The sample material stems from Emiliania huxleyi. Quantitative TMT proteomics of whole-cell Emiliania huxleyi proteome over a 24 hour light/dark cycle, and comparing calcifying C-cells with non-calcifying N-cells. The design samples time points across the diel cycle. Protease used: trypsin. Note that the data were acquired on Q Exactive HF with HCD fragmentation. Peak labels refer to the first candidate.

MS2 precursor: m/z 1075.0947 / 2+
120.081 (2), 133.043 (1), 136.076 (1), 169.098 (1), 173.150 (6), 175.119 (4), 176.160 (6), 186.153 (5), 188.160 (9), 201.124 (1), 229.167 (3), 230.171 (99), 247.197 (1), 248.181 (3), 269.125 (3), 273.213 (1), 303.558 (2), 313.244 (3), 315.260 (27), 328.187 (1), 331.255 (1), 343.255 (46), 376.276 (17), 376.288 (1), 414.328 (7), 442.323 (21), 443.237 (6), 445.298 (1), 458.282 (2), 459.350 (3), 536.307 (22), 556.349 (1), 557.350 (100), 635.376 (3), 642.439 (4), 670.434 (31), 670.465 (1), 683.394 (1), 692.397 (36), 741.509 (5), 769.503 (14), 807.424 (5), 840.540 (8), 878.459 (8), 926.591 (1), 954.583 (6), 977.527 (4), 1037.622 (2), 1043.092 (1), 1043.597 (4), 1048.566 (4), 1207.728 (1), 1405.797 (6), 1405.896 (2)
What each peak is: 376.276 -> y1 +K[TMT6plex], 536.307 -> y2 +C[Carbamidomethyl], 635.376 -> y3 +V, 692.397 -> y4 +G, 807.424 -> y5 +D, 878.459 -> y6 +A, 977.527 -> y7 +V, 1048.566 -> y8 +A, 343.255 -> b1 +[TMT6plex]-L, 442.323 -> b2 +V, 557.350 -> b3 +D, 670.434 -> b4 +L, 769.503 -> b5 +V, 840.540 -> b6 +A, 954.583 -> b7 +N, 1037.622 -> b8-CH4SO, 1207.728 -> b10-CH4SO, 315.260 -> a1, 414.328 -> a2, 642.439 -> a4, 741.509 -> a5, 926.591 -> a7, 1043.092 -> precursor-CH4SO 2+, 328.187 -> internal-VDL, 133.043 -> imm. C(cam), 230.171 -> cleaved tag
Suggested sequence: [TMT6plex]-LVDLVANM[Oxidation]AVADGVC[Carbamidomethyl]K[TMT6plex]
Certainty: secure, 99%
Molecular formula: C87[13C]8H163N21[15N]2O28S2 | Explained intensity: 86% | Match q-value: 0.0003 | Organism: Emiliania huxleyi | Stretches of unproven order: none